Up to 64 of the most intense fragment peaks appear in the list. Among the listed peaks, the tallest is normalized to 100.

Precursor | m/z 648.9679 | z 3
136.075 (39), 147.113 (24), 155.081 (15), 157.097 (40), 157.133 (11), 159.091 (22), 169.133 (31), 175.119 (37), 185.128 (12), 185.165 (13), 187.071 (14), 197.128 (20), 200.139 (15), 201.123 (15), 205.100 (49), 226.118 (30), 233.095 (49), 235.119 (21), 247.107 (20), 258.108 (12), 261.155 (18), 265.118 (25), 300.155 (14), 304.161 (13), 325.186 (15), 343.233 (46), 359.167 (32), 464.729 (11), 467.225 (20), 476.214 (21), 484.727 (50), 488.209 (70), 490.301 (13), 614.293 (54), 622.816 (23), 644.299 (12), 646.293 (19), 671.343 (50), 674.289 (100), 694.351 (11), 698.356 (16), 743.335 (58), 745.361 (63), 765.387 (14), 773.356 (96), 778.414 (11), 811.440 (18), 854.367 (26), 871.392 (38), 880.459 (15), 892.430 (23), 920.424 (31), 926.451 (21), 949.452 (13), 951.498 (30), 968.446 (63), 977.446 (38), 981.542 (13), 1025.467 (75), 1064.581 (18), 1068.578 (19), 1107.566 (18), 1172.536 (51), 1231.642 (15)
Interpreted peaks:
175.12: y1
304.16: y2
467.23: y3
614.29: y4
743.34: y5
871.39: y6
968.45: y7
484.73: y7 2+
1025.47: y8
1172.54: y9
359.17: b3
488.21: b4
674.29: b5
773.36: b6
920.42: b7
977.45: b8
854.37: y6-NH3
476.21: y7-NH3 2+
646.29: a5
745.36: a6
892.43: a7
949.45: a8
155.08: GP internal
226.12: PQ internal
258.11: QE internal
136.08: immonium Y
159.09: immonium W
Leading candidate: RSDEWVFGPQEFYER
Assignment confidence: 99%
Calculated monoisotopic mass: 1943.8802 Da; Explained intensity: 59%; Cleavages seen: 12 of 14; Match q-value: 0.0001; Precursor neutral mass: 1943.882 Da

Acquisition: Cells separated from substrate by centrifugation, bead-beating lysis, SDS-PAGE with each lane cut into 16 slices, in-gel trypsin digestion, C18 desalting; nanoLC-MS/MS on Q Exactive, 90 min gradient, data-dependent top-10, label-free quantification. Recorded for this sample: organism: SEM1b microbial consortium (Ruminiclostridium thermocellum, Coprothermobacter proteolyticus, Methanothermobacter thermautotrophicus and others); material: cells from culture; medium: spruce cellulose medium; time: 13 h. The peptides come from proteins digested with trypsin. Fragmentation was carried out by HCD, with Q Exactive as the instrument.